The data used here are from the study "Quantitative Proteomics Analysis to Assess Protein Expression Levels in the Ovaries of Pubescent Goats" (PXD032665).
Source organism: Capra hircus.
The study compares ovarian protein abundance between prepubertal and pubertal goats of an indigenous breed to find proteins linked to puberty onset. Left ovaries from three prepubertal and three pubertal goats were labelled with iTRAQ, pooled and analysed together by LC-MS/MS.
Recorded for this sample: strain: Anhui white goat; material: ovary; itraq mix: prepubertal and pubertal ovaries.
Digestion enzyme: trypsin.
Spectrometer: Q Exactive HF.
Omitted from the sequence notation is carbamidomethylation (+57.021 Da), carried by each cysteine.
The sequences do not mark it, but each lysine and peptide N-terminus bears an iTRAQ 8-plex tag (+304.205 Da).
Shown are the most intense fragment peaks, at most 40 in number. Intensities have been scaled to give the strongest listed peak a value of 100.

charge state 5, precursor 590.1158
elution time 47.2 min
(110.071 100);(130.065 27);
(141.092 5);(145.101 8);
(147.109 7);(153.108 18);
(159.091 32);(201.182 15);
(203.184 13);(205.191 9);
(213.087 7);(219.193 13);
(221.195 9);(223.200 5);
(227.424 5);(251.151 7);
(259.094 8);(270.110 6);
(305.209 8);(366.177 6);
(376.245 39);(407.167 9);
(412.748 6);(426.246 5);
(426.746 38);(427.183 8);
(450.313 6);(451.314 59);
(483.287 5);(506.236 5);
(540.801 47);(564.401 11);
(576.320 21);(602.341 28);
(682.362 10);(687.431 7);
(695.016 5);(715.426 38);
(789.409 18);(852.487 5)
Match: APEIHLDAPDVDVHGPDWNLK - firm
Theoretical neutral mass: 2945.5497 Da | Precursor mass error: -2.4 ppm | Cleavages seen: 12 of 20 | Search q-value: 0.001 | Precursor neutral mass: 2945.543 Da
Peak labels: 110.07: Imm-H, 159.09: Imm-W, 213.09: int(PD), 251.15: int(IH), 270.11: int(GPD), 305.21: intact tag, 366.18: int(HLD), 376.25: b1, 407.17: int(HGPD), 426.75: b5^2, 427.18: int(PDVD), 451.31: y1, 483.29: b6^2, 540.80: b7^2, 564.40: y2, 576.32: b8^2, 602.34: b3, 682.36: b10^2, 687.43: a4, 695.02: b17^3, 715.43: b4, 789.41: b12^2, 852.49: b5